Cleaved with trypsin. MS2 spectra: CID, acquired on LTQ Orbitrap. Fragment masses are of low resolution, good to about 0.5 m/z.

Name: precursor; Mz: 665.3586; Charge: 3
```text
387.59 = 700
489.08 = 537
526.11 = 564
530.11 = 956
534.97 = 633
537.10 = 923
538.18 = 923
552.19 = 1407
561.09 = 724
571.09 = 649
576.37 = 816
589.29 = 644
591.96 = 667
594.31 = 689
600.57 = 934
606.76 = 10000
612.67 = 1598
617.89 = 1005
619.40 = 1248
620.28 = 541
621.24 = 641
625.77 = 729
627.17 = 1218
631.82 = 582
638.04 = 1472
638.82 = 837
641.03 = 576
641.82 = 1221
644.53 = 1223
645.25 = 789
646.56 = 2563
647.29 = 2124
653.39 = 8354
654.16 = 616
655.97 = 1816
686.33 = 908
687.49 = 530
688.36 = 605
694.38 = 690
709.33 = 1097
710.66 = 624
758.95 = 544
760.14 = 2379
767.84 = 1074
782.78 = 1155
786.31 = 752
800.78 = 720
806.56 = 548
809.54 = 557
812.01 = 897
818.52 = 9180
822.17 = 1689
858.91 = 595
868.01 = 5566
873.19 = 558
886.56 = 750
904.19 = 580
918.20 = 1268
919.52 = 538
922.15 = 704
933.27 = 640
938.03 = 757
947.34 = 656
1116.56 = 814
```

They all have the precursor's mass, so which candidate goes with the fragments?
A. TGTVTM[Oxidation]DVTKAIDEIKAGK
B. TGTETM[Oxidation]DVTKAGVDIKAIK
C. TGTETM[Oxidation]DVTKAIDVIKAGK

A
Ion matches (b and y): 14 for A, 7 for B and 4 for C.

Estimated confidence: 99%
Ion assignments:
537.10 y10++
589.29 b6-H2O+
617.89 b12++
645.25 y6+
767.84 y14++
818.52 y15++
868.01 y16++